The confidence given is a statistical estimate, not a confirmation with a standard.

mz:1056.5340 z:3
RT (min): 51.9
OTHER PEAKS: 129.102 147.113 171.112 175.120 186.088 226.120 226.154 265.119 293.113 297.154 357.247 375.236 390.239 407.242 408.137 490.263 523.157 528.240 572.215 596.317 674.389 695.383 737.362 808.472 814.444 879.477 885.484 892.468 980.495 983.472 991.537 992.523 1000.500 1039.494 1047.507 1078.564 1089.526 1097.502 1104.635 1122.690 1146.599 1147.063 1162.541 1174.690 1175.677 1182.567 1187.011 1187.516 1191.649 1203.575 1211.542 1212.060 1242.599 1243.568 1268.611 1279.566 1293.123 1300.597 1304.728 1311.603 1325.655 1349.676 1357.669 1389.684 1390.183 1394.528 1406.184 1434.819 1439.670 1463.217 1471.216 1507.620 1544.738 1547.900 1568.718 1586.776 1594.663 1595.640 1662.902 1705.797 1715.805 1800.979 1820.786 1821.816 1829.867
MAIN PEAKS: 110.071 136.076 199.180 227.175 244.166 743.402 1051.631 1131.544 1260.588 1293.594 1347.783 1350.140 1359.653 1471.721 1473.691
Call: IIYEDDQC[Carbamidomethyl]LAFHDISPQAPTHFLVIPK
Confidence: 90%
Chemical formula: C146H219N35O42S | Precursor error: +0.1 ppm | Explained intensity: 42% | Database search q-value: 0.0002 | Neutral mass: 3166.580 Da | Stretches of unproven order: E4-H12, P16-A18, P19-V24
Ions assigned:
  110.07 imm H
  129.10 y1-H2O+
  136.08 imm Y
  147.11 y1+
  199.18 a2+
  226.15 y2-H2O+
  227.18 b2+
  244.17 y2+
  297.15 int PQA
  357.25 y3+
  390.24 b3+
  408.14 int YED
  596.32 int PTHFL
  674.39 y12++
  695.38 int PTHFLV
  1051.63 y9+
  1104.64 y10-H2O+
  1347.78 y12+
  1389.68 y24++
  1390.18 y24++ isotope
  1406.18 b24++
  1434.82 y13+
  1471.22 y25++
  1471.72 y25++ isotope
  1547.90 y14+
  1662.90 y15+
  1715.81 b14-H2O+
  1820.79 b15+
Probable second peptide in the scan: GQVGGEINVEMDAAPGVDLSR (2+), giving y1+ 175.12, b2+ 186.09, y3+ 375.24, y4+ 490.26, b6+ 528.24, y7+ 743.40, y8+ 814.44, y9+ 885.48, y10+ 1000.50, y11+ 1131.54, y12+ 1260.59, y13+ 1359.65, y14+ 1473.69, y15+ 1586.78, y18+ 1829.87

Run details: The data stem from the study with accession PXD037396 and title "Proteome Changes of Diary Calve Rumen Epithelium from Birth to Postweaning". This sample is of Bos taurus origin. Recorded for this sample: strain: Holstein; material: rumen epithelium. Enzyme: trypsin. The peptide ions were fragmented by HCD; the mass spectrometer was Q Exactive HF.